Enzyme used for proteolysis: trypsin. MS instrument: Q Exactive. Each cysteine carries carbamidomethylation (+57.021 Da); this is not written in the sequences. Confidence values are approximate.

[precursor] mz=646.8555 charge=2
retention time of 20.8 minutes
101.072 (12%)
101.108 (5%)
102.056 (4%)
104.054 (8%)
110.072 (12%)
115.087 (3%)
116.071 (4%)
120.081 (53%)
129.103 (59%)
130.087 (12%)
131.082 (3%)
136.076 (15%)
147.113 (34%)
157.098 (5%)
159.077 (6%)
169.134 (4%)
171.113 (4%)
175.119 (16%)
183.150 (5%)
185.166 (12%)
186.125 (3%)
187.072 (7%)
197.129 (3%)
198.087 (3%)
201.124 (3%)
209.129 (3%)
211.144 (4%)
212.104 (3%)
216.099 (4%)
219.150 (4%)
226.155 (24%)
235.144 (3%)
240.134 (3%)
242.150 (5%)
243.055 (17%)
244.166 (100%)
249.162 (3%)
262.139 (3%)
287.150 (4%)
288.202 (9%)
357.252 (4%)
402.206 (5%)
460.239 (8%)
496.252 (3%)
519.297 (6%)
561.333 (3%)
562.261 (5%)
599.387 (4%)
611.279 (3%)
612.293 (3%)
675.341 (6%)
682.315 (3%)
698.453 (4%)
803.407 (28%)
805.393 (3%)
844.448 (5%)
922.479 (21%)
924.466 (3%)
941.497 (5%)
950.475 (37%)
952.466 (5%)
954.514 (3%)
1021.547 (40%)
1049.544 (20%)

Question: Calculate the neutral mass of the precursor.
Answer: 1291.696 Da, i.e. (m/z − 1.00728) × 2.

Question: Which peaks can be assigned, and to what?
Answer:
- y1 +K, 147.113
- y2 +P, 244.166
- b4, 562.261
- b5 +L, 675.341
- b6 +Q, 803.407
- b6++, 402.206
- b7 +F, 950.475
- b8 +V, 1049.544
- y1-H2O, 129.103
- y1-NH3, 130.087
- y2-H2O, 226.155
- b2-NH3, 287.150
- a7, 922.479
- a8, 1021.547
- int(VP-CO), 169.134
- int(VP), 197.129
- int(LQ), 242.150
- imm Q, 101.072
- imm K, 101.108
- imm E, 102.056
- imm F, 120.081

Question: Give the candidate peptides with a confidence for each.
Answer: FREELQFVPK 99%

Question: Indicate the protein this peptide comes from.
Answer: Putative TonB-dependent receptor (NITMOv2_0554, A0A0K2G7T3), residues 476 to 485.